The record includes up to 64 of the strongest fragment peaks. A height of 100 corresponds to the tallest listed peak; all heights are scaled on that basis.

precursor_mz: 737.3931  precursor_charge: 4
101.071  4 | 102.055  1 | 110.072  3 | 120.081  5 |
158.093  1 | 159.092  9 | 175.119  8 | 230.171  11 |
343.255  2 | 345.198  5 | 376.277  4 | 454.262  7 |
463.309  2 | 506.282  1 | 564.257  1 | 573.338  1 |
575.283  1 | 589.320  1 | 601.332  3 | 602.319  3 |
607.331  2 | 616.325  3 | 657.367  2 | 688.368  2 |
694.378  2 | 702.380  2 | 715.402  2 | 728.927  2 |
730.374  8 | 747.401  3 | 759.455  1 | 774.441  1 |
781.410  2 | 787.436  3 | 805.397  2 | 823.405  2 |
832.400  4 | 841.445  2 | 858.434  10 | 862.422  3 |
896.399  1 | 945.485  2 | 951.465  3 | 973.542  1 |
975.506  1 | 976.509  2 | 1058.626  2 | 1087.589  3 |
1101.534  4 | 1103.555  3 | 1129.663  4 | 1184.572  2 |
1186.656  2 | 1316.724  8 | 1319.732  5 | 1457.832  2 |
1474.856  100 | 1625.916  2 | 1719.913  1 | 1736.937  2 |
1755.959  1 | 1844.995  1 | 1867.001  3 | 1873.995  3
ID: (+229.16)-EFTESQLQEGK(+229.16)HVIGLQMGSNR (90%)
Modified residues: a TMT 6/10/11-plex tag on the N-terminus and a TMT 6/10/11-plex tag on K11
Precursor mass error: -0.1 ppm
Explained intensity: 19%
Bonds covered: 10 of 21
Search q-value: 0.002
From protein: Transgelin (TAGLN, Q01995)
Measured neutral mass: 2945.543 Da
Interpreted peaks: 101.07 (imm(Q)); 102.06 (imm(E)); 110.07 (imm(H)); 120.08 (imm(F)); 158.09 (y1-NH3); 175.12 (y1); 230.17 (intact tag); 506.28 (b2); 564.26 (y5); 589.32 (b3-H2O); 607.33 (b3); 805.40 (y7); 823.41 (b5); 862.42 (y8); 951.47 (b6); 975.51 (y9); 1625.92 (y13); 1736.94 (y14-H2O)

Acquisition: The sample is from Homo sapiens. Experimental condition: strain: iPSC line with NKX2-1 GFP and SFTPC tdTomato reporters; material: iPSC-derived alveolar epithelial type 2 cells; genotype: doxycycline-inducible KRAS G12D in AAVS1; extract: whole proteome; tmt mix: doxycycline vs vehicle. Digestion enzyme: trypsin. Recorded on Q Exactive HF-X. Peaks come from MaxQuant's processed lists, in which most multiply charged fragments are given as 1+.